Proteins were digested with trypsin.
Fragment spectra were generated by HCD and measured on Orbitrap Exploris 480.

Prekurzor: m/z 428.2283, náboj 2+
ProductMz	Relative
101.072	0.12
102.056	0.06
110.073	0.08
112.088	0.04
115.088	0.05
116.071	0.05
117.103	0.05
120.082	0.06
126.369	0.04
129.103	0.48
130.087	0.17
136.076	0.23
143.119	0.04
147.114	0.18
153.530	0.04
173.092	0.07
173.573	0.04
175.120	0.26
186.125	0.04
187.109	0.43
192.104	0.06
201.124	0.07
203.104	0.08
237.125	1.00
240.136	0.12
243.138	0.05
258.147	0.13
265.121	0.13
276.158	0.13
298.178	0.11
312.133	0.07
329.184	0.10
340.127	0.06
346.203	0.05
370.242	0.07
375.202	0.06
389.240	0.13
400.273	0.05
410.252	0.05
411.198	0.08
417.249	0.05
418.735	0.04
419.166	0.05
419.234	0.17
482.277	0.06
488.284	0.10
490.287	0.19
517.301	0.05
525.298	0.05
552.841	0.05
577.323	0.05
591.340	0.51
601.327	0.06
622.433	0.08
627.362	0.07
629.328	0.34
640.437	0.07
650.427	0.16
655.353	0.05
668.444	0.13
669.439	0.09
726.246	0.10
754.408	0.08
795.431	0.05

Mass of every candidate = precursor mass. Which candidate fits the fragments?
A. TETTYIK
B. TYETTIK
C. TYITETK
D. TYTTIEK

It is D, TYTTIEK.

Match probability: 0.99
Fragment assignments: 237.125 = a2 | 591.340 = y5 | 129.103 = y1-H2O | 136.076 = Imm-Y | 490.287 = y4 | 147.114 = y1 | 130.087 = y1-NH3 | 258.147 = y2-H2O | 276.158 = y2 | 265.121 = b2 | 389.240 = y3 | 754.408 = y6 | 102.056 = Imm-E